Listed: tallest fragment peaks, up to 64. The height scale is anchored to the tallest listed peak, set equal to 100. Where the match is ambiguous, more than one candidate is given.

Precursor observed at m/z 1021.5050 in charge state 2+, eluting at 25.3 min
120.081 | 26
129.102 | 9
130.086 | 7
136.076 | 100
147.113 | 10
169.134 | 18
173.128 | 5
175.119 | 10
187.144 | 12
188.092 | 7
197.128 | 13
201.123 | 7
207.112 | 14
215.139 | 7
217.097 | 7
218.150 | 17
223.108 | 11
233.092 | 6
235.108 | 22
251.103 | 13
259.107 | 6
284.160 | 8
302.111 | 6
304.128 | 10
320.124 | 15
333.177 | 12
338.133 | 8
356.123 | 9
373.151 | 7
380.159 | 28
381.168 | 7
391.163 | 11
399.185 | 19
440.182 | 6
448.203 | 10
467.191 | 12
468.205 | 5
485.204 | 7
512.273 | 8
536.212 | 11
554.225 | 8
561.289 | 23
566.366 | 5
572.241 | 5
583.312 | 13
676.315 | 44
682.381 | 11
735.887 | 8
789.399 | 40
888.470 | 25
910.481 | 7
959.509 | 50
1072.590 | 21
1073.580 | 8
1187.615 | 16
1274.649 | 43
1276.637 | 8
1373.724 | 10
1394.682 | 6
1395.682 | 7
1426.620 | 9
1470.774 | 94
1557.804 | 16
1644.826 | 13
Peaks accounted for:
mz,ion
120.08,immonium F
129.10,y1-H2O
130.09,y1-NH3
136.08,immonium Y
147.11,y1
169.13,int. PV-CO
197.13,int. PV
201.12,y2-NH3
207.11,a2
217.10,b2-H2O
218.15,y2
223.11,int. SY-CO
233.09,int. SY-H2O
235.11,b2
251.10,int. SY
284.16,int. SPV
320.12,int. SYS-H2O
333.18,y3
338.13,int. SYS
380.16,b3-H2O
399.19,int. PVSD
448.20,y4
467.19,b4-H2O
485.20,b4
512.27,int. PVSDI
554.23,b5-H2O
561.29,y5
572.24,b5
583.31,int. PVSDIA
676.32,y6
735.89,y14++
789.40,y7
888.47,y8
959.51,y9
1072.59,y10
1187.62,y11
1274.65,y12
1373.72,y13
1470.77,y14
1557.80,y15
1644.83,y16
Putative peptide: FSYSSPVSDIAVIDLDDAK
Estimated confidence: high
Theoretical neutral mass: 2040.9892 Da; Mass error: +3.1 ppm; Share of listed intensity explained: 82%; Bonds covered: 17 of 18; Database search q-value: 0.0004; Observed mass: 2040.995 Da; Residues the ladder does not order: F1-S2

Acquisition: The digest was prepared with trypsin. MS/MS on Q Exactive HF, fragmentation by HCD.